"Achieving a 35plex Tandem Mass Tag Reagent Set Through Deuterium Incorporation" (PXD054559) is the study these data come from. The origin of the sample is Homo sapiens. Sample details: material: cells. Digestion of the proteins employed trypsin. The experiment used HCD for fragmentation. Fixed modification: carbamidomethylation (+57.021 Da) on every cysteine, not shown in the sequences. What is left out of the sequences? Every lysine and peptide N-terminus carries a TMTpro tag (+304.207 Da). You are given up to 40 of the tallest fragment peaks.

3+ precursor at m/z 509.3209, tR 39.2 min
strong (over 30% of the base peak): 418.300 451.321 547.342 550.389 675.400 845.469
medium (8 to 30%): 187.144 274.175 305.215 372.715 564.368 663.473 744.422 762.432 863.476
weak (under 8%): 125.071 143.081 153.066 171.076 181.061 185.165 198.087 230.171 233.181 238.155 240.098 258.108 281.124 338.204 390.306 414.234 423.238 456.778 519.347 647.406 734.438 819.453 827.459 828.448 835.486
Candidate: LEQSTIVK, probability 99%
Mass error: +2.4 ppm
Explained intensity: 78%
Bond coverage: 7 of 7
What each peak is: {"y2": 550.389, "y1": 451.321, "b2": 547.342, "b1": 418.300, "b5-H2O": 845.469, "b3": 675.400, "b4-H2O": 744.422, "b5": 863.476, "y3": 663.473, "b4": 762.432, "whole tag": 305.215, "a1": 390.306, "a2": 519.347, "a3": 647.406, "a5": 835.486, "EQ-H2O internal": 240.098, "EQ internal": 258.108, "a4": 734.438}